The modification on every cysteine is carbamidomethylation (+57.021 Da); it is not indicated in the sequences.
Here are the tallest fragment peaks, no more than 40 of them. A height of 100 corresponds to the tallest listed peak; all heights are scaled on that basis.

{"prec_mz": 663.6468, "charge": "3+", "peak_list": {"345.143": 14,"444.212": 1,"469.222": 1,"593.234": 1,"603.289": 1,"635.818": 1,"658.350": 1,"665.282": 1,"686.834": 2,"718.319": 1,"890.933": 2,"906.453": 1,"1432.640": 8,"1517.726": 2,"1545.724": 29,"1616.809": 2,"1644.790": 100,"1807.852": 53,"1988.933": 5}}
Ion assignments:
- y2, 345.14
- y3, 444.21
- b11, 1432.64
- a12, 1517.73
- b12, 1545.72
- b13, 1644.79
- b14, 1807.85
- parent, 1988.93
Likeliest peptide: NAAWHK(hib)HGWEELVYY
ID confidence: 0.40
Competing matches: nothing close
Neutral mass: 1987.919 Da

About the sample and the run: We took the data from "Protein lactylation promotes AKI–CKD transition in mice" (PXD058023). Sample origin: Mus musculus. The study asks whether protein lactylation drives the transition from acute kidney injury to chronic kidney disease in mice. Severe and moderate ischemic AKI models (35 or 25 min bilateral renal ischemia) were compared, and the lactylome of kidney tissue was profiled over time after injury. Digested with trypsin. Tandem mass spectra were obtained on timsTOF Pro. Peaks come from MaxQuant's processed lists, in which most multiply charged fragments are given as 1+.